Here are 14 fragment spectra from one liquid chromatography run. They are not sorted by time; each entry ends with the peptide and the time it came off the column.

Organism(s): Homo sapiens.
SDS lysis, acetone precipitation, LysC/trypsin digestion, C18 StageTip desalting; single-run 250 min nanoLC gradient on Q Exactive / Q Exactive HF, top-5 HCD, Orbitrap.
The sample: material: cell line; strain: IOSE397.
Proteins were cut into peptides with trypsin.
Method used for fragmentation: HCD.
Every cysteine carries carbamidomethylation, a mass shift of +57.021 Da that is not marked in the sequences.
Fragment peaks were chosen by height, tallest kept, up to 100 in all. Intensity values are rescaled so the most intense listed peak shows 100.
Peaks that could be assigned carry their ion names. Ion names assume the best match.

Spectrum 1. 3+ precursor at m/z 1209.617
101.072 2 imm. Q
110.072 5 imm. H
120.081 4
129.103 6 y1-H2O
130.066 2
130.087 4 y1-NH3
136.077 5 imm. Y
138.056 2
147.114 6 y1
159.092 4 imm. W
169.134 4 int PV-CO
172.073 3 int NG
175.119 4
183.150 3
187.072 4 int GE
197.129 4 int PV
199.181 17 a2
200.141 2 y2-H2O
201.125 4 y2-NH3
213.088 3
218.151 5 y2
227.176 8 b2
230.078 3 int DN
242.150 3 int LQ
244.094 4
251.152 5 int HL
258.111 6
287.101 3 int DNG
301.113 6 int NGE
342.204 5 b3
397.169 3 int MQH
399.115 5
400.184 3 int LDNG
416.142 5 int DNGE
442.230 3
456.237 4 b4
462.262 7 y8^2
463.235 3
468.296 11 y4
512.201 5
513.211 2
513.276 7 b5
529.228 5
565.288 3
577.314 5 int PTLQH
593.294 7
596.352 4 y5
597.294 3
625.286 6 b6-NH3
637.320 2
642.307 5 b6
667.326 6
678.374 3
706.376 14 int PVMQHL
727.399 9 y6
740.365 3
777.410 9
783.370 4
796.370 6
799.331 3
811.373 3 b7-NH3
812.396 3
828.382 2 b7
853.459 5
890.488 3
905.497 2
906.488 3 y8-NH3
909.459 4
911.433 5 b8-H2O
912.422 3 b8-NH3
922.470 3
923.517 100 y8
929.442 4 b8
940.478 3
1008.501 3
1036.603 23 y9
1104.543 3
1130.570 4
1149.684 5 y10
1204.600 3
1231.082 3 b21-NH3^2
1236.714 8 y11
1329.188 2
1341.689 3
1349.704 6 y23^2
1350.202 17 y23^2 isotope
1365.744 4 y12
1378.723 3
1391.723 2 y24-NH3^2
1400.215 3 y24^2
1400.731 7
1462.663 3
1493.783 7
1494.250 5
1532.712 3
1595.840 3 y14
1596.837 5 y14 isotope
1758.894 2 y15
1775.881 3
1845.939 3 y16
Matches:
- ILDNGEWTPTLQHYLSYTEESLLPVMQHLAK | very high, 99%
Eluted at 246.0 min

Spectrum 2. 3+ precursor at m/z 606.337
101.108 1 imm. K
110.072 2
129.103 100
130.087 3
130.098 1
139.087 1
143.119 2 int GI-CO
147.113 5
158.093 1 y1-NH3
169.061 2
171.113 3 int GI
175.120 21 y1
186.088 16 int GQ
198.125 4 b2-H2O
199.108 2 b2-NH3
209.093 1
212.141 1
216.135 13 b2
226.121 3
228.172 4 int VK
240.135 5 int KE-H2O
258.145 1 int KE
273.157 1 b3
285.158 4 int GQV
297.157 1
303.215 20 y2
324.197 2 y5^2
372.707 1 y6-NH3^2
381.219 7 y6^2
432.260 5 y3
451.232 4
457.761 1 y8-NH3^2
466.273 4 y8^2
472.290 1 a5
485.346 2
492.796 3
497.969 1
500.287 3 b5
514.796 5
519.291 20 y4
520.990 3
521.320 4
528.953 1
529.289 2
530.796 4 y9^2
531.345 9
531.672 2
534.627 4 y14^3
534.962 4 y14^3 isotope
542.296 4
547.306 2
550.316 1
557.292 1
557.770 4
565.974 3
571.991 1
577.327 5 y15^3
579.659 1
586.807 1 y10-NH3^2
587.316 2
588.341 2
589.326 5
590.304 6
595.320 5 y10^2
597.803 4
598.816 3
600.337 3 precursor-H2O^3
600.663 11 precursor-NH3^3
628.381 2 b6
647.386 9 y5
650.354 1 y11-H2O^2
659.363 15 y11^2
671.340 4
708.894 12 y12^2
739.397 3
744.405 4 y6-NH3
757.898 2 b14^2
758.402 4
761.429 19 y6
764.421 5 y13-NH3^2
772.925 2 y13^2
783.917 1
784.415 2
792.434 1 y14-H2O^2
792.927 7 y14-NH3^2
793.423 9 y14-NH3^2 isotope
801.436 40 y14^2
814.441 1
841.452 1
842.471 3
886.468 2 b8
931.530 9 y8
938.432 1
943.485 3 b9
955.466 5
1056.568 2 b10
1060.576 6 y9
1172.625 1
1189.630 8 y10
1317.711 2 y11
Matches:
- SKGQVKEEGINKSEKR | very high, 99%
Eluted at 18.6 min

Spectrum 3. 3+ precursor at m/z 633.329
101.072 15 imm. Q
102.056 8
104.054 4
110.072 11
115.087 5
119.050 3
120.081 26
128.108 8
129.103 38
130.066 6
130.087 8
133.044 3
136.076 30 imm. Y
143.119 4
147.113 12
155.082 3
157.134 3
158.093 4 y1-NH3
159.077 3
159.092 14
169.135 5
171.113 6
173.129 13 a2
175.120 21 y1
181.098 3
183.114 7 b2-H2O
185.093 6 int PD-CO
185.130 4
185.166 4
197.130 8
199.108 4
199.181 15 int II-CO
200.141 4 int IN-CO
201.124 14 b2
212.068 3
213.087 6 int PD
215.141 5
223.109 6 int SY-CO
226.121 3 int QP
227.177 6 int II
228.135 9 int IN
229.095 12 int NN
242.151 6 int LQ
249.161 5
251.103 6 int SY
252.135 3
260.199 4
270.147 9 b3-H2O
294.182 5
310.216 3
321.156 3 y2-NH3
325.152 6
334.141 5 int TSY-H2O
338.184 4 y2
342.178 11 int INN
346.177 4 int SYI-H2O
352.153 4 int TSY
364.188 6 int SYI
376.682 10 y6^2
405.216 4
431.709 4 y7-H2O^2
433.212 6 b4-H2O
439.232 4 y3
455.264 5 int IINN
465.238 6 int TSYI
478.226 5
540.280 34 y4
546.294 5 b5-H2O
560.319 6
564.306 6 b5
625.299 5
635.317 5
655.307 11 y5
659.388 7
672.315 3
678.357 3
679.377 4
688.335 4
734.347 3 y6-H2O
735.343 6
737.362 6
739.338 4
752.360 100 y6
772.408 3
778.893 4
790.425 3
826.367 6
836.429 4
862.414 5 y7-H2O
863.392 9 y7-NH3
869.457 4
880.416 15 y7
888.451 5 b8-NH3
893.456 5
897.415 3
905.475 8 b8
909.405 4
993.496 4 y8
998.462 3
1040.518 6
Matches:
- VTSYIINNLQPDTTYR | very high, 98%
Eluted at 154.1 min

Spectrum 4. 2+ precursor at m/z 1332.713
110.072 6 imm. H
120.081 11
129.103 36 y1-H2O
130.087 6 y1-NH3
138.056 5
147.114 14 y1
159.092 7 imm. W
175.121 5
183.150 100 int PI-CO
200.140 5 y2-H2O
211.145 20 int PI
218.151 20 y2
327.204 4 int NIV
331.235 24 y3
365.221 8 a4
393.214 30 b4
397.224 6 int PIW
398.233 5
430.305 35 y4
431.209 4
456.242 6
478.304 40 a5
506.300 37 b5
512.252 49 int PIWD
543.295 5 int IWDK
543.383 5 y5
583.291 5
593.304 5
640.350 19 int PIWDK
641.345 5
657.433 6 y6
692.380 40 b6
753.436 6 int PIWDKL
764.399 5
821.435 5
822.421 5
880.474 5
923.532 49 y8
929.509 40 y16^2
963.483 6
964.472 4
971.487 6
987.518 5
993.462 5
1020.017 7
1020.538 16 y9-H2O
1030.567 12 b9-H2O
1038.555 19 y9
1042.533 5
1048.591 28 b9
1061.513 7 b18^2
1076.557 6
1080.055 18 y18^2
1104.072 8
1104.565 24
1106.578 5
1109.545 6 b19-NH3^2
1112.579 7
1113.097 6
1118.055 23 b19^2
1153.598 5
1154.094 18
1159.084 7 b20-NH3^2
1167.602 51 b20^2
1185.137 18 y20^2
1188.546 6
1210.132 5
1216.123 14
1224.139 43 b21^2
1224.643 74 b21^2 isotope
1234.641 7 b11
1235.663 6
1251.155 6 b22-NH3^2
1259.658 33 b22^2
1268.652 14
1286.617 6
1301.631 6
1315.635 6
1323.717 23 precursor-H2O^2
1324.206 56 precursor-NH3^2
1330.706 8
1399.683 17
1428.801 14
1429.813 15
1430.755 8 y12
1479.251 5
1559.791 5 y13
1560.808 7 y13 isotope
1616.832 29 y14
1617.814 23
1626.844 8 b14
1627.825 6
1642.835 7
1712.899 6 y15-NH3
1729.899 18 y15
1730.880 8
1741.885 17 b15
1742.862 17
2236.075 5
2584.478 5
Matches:
- [Gln->pyro-Glu]-QLAPIWDKLGETYKDHENIVIAK | very high, 99%
Eluted at 213.6 min

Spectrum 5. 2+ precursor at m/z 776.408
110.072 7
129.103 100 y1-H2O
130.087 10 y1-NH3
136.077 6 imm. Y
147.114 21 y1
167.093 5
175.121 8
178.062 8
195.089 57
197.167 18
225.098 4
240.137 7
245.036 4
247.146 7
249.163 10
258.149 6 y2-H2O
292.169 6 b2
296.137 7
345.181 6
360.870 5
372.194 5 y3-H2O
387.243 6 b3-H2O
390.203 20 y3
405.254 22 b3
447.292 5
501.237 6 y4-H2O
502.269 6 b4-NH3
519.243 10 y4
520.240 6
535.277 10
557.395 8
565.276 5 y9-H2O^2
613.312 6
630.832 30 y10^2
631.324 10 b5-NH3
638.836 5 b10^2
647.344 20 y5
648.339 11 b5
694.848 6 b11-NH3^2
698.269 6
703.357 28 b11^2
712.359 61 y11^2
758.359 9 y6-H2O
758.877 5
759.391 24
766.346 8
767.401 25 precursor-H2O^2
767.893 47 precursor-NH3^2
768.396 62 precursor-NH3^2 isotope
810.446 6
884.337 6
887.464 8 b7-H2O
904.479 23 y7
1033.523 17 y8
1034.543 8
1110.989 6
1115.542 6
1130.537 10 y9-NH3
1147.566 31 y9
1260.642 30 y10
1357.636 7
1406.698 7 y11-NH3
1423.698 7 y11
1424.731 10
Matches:
- KYLNEKEKENEK | very high, 99%
Eluted at 20.4 min

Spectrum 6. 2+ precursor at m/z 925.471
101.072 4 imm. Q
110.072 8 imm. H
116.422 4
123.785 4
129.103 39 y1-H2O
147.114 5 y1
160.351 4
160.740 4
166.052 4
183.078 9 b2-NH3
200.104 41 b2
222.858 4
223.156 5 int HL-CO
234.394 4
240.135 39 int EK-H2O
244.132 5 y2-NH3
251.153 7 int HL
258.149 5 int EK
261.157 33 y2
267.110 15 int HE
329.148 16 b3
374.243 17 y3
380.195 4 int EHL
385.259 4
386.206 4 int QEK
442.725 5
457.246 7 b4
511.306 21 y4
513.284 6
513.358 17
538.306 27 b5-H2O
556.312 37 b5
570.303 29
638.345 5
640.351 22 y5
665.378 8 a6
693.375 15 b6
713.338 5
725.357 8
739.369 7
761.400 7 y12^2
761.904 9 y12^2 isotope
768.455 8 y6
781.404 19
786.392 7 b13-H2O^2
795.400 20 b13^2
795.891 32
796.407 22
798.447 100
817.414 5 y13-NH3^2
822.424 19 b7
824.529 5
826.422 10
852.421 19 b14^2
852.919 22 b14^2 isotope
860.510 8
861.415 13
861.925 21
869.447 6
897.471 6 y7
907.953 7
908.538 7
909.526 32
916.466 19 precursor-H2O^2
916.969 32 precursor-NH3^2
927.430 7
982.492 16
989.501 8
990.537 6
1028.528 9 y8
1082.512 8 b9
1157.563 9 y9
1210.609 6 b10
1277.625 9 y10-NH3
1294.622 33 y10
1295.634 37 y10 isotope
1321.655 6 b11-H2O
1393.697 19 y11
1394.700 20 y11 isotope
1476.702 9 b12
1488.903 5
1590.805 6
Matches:
- AQEKVHEMEKEHLNK | very high, 99%
Eluted at 30.4 min

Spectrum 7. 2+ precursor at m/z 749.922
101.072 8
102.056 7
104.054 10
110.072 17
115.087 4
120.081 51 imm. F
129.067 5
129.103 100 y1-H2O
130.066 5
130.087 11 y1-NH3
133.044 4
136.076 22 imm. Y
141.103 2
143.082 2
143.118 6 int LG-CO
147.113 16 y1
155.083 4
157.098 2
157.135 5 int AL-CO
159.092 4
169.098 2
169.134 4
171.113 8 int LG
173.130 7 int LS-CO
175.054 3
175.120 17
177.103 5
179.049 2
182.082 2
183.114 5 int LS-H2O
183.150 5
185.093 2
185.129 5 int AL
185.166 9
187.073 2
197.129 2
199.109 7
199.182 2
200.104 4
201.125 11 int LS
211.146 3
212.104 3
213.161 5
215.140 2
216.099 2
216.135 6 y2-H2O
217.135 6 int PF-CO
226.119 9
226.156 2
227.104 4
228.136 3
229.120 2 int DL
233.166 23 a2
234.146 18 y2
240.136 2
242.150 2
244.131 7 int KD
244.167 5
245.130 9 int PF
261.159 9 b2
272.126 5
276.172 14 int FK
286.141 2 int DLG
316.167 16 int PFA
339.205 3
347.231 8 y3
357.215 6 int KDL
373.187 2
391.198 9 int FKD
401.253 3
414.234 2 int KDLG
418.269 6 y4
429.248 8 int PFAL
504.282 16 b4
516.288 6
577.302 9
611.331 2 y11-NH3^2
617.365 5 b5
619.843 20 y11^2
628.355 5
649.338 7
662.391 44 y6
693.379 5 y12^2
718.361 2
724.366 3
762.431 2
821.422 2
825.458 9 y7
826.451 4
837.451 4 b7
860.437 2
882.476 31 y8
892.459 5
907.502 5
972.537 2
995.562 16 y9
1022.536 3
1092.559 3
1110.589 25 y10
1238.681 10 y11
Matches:
- IFKDLGYPFALSK | very high, 99%
Eluted at 170.6 min

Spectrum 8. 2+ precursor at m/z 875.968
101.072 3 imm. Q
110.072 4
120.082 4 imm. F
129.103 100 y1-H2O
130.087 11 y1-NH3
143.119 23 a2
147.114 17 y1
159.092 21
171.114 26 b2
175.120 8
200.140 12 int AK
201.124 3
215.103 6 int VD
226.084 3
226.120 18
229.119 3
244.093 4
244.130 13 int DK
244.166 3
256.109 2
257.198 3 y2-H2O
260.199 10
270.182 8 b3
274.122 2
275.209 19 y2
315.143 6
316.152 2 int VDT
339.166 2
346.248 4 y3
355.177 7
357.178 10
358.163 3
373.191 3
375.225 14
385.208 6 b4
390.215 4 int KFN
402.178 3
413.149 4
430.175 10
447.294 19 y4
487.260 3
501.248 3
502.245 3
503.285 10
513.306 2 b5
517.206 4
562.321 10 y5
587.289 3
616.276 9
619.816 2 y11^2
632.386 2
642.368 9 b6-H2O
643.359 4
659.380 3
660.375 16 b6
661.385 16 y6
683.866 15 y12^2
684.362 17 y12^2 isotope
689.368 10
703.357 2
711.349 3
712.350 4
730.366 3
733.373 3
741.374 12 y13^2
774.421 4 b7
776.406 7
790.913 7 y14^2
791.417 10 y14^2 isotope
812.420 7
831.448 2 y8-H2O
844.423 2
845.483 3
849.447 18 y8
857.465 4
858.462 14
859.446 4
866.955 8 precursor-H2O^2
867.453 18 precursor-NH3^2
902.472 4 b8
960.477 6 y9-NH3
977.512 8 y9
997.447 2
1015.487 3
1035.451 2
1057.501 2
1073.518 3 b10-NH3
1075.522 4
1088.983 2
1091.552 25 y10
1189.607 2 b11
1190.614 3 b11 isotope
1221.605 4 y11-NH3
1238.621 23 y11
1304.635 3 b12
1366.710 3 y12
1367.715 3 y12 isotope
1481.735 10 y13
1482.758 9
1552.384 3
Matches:
- GLVDKFNQGMVDTAKK | very high, 99%
Eluted at 102.1 min

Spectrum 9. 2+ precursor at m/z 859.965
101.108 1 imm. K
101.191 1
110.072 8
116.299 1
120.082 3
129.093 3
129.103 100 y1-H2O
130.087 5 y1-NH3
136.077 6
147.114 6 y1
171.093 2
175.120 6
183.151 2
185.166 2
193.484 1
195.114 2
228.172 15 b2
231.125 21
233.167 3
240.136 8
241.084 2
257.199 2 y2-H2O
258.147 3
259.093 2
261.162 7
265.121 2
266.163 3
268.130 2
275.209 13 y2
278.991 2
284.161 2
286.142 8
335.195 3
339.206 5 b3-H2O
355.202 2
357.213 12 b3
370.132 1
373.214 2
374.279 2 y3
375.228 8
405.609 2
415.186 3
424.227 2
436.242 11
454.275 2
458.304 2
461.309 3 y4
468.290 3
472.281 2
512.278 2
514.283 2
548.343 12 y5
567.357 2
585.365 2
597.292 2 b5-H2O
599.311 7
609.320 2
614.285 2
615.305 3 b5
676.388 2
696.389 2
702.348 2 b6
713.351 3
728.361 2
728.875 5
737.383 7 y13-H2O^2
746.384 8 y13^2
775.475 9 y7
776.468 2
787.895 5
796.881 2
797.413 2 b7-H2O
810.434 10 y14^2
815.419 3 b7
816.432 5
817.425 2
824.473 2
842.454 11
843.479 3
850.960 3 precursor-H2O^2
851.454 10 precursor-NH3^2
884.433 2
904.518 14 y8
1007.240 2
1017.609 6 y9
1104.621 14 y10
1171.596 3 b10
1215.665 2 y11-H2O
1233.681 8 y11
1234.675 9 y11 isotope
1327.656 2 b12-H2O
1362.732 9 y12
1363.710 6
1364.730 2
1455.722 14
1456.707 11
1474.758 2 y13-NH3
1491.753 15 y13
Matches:
- VKEEESLENISSVKK | very high, 99%
Eluted at 67.4 min

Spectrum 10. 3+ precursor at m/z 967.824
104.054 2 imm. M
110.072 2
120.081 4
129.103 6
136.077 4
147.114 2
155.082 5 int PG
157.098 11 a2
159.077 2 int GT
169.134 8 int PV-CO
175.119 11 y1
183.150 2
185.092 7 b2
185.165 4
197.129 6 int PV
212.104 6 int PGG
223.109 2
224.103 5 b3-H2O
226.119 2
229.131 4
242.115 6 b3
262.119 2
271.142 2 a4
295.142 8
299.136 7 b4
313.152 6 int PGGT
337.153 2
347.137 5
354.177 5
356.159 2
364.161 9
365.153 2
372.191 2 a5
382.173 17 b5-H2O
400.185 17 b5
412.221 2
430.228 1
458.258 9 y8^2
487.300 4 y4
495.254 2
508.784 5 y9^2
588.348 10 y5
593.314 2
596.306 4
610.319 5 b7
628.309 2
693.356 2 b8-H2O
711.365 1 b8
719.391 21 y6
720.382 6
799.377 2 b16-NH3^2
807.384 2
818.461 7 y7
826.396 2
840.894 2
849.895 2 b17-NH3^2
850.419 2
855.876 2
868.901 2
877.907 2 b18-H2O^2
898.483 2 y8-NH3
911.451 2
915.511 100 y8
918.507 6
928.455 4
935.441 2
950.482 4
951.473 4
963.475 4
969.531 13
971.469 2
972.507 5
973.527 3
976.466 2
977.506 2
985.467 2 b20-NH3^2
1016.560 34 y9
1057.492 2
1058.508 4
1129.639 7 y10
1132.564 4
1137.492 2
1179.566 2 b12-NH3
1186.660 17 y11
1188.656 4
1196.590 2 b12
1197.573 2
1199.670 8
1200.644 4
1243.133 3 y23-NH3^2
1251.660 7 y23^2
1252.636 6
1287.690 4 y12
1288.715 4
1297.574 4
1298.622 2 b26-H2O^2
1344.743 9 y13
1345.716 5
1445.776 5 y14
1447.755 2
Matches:
- SPGGTPLTNKENMETGTGLTPVMTQALR | very high, 99%
Eluted at 162.4 min

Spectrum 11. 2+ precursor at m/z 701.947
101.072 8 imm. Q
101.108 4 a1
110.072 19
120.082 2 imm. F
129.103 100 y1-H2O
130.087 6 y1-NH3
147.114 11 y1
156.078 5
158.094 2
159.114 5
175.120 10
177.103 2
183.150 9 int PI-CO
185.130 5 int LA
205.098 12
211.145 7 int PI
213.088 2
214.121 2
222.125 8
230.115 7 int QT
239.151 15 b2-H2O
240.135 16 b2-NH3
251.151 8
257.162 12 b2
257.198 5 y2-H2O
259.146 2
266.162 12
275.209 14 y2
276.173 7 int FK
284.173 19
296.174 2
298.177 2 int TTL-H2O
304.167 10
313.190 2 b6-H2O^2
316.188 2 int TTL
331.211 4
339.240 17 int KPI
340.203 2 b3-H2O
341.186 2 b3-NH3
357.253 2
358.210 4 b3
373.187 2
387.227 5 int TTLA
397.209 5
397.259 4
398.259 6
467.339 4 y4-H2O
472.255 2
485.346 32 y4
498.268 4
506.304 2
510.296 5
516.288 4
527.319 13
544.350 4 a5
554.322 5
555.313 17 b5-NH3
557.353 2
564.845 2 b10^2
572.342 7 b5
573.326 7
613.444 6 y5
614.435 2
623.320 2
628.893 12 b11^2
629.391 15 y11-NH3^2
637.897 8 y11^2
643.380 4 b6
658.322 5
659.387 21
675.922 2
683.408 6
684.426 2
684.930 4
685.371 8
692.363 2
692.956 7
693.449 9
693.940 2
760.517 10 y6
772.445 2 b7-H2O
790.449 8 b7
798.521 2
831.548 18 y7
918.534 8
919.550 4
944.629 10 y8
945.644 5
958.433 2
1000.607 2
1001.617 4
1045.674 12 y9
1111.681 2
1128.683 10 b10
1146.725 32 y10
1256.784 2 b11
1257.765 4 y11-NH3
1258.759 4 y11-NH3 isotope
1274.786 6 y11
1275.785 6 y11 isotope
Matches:
- KQTTLAFKPIKK | very high, 99%
Eluted at 43.5 min

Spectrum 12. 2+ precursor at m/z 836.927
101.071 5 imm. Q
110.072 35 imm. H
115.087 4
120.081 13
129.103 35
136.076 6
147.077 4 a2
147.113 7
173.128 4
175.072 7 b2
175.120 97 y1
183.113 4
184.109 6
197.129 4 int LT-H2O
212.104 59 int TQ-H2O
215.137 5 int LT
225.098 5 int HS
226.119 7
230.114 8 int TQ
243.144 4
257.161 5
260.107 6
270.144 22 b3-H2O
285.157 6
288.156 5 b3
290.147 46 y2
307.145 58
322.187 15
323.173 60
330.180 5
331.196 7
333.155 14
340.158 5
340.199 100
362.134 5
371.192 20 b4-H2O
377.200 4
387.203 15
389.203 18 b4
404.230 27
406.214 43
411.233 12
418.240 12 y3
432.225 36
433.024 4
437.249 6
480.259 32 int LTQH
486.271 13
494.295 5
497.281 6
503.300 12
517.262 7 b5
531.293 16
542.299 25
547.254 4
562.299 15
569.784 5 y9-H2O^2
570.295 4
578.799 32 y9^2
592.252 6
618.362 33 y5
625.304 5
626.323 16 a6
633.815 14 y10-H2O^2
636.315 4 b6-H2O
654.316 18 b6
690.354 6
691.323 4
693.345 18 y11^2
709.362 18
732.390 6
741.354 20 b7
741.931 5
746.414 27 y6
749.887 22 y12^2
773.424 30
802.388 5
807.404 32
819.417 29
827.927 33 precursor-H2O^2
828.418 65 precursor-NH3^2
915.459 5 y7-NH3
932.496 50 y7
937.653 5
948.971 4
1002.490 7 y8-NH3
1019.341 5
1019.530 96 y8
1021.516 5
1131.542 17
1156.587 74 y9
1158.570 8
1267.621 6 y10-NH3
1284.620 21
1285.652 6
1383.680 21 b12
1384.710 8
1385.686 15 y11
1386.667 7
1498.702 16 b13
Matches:
- SSLTQHSWQSLKDR | very high, 99%
Eluted at 69.7 min

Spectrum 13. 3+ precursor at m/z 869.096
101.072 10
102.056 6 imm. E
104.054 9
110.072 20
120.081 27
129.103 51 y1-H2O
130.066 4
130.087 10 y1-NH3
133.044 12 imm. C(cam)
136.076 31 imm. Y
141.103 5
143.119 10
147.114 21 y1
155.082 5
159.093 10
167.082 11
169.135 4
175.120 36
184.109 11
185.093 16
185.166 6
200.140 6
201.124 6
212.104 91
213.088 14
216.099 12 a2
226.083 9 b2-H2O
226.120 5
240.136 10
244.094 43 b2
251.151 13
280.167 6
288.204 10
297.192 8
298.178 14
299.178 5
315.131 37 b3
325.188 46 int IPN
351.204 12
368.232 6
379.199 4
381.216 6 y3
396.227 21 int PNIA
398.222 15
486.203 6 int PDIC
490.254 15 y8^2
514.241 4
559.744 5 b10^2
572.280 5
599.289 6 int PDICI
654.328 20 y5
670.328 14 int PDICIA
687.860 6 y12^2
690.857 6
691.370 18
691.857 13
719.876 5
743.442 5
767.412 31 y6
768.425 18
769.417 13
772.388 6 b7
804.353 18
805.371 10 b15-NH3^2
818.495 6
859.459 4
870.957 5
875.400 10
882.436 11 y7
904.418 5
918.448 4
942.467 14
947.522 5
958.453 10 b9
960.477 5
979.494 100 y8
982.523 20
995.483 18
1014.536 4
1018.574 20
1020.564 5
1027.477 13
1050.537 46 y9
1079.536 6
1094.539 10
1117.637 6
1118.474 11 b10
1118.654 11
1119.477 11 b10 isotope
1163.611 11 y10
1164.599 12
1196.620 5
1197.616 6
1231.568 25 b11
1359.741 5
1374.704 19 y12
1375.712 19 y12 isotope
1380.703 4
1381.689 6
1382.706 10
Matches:
- NEALKSEEGCIPNIAPDICIAYK | very high, 99%
Eluted at 186.1 min

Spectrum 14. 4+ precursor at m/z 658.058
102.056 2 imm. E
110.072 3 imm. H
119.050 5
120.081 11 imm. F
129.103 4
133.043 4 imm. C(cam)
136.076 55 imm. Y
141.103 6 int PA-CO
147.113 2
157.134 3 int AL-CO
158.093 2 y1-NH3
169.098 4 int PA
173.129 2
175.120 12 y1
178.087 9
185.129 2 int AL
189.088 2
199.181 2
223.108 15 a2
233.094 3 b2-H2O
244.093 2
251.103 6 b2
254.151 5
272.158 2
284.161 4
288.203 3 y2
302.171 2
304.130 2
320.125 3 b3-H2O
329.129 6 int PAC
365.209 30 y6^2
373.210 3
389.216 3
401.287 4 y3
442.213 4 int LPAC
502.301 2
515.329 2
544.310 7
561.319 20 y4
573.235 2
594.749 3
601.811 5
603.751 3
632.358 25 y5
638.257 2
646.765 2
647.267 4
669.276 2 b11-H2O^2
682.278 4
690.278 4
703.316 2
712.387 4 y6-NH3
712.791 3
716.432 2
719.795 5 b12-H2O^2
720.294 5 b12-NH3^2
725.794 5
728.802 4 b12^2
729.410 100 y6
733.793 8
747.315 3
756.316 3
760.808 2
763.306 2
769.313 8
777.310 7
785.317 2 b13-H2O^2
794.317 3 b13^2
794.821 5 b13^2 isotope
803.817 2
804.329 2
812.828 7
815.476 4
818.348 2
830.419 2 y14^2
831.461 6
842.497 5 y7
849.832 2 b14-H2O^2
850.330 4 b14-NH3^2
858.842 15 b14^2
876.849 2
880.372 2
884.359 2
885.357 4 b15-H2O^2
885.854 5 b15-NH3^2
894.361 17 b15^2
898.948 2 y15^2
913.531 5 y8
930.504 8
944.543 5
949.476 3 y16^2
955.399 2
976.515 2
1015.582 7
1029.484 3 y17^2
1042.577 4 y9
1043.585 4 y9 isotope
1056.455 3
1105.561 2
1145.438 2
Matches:
- YSSSFCTHDRNTMEALPACLLR | very high, 99%
Eluted at 149.8 min